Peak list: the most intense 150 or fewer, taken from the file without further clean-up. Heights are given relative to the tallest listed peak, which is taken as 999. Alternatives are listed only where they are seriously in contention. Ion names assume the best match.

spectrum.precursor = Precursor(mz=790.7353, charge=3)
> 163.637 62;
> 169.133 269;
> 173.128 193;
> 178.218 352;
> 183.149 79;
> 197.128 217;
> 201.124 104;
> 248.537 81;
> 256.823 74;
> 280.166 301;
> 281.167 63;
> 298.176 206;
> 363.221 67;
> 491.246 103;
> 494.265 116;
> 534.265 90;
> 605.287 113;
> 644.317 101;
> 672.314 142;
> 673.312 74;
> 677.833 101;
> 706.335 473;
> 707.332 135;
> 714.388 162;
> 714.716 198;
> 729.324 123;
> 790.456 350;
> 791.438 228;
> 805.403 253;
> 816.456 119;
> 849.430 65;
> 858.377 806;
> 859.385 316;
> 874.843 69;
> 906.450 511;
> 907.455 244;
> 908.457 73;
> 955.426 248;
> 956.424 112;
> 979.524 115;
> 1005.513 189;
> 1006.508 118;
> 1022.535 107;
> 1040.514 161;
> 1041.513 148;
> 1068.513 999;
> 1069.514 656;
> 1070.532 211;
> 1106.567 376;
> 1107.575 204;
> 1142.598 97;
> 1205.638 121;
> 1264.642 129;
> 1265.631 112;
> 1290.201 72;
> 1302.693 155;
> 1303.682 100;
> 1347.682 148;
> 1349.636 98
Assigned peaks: int(VT-CO) = 173.13, a2 = 197.13, int(VT) = 201.12, int(PVT-H2O) = 280.17, int(PVT-H2O) iso1 = 281.17, int(PVT) = 298.18, y4 = 491.25, y5 = 605.29, a5 = 644.32, b5 = 672.31, b5 iso1 = 673.31, y6 = 706.34, y6 iso1 = 707.33, y7 = 805.40, b7 = 858.38, b7 iso1 = 859.39, y8 = 906.45, y8 iso1 = 907.46, y8 iso2 = 908.46, b8 = 955.43, b8 iso1 = 956.42, y9 = 1005.51, y9 iso1 = 1006.51, a9 = 1040.51, a9 iso1 = 1041.51, b9 = 1068.51, b9 iso1 = 1069.51, y10 = 1106.57, y10 iso1 = 1107.58, y11 = 1205.64, b11 = 1264.64, y12 = 1302.69, b12-H2O = 1347.68
First choice: (-18.01)-EIYFHGEPIPVTVTVTNNTEK
Confidence: moderate
Precursor neutral mass: 2369.184 Da

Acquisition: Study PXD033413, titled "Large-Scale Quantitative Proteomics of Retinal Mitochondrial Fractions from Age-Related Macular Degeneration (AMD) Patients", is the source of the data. The sample analysed here came from Homo sapiens. Sample details: material: retinal pigment epithelium, organelle-enriched fraction; clinical group: early AMD (Minnesota Grading System stage 2). Digest: trypsin. Acquisition was done on Orbitrap Fusion Lumos.